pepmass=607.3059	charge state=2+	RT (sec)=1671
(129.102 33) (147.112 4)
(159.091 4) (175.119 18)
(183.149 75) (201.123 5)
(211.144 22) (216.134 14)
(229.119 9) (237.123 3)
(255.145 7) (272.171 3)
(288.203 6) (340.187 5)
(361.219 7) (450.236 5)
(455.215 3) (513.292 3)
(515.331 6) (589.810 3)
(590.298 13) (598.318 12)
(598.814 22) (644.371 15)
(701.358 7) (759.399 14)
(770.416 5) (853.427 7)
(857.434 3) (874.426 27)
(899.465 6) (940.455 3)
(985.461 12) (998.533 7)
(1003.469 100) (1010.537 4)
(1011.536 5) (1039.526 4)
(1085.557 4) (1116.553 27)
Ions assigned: y8 (1003.469), a2 (183.149), y7 (874.426), y9 (1116.553), b2 (211.144), y1 (175.119), y5 (644.371), y6 (759.399), y8-H2O (985.461), y4 (515.331), y2 (288.203), b3 (340.187), b4 (455.215)
Best candidate: PIEDDEQVIR, probability 99%
Modifications: none
Elemental formula: C51H84N14O20
Monoisotopic mass: 1212.5986 Da
Share of listed intensity explained: 62%
Cleavages seen: 8 of 9
Measured neutral mass: 1212.597 Da
Stretches of unproven order: Q7-V8

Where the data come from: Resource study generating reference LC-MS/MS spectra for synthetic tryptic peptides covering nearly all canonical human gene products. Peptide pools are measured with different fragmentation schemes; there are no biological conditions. The sample: run type: standard. Fragmented by HCD. Material: synthetic peptides.